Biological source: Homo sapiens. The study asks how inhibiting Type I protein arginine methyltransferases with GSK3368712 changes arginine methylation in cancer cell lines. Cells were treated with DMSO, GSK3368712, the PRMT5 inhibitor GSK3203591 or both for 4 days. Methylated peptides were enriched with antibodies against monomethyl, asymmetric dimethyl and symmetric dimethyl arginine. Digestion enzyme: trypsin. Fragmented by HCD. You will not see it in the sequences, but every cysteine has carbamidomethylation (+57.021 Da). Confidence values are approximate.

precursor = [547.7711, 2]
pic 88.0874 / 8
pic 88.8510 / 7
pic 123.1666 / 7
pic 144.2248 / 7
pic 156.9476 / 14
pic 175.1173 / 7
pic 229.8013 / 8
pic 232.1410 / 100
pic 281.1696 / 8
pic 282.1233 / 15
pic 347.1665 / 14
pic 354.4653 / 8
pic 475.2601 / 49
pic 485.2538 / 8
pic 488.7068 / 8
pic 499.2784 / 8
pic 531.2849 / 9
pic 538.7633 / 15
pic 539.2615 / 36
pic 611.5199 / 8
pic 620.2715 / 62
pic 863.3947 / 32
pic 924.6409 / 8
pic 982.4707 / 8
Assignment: GR[+14.0157]GGYDKDGR
Match confidence: strong, 90%
Competing matches: none
PTMs: methylation on R2 | Matched intensity: 70% | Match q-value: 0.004 | Protein match: TATA-binding protein-associated factor 2N (TAF15, Q92804) | Position in protein: 186-195
Assigned peaks: 175.1173 is y1+ +R, 232.1410 is y2+ +G, 347.1665 is y3+ +D, 475.2601 is y4+ +K, 620.2715 is b6+, 863.3947 is b8+ +KD, 538.7633 is prec-H2O++, 539.2615 is prec-NH3++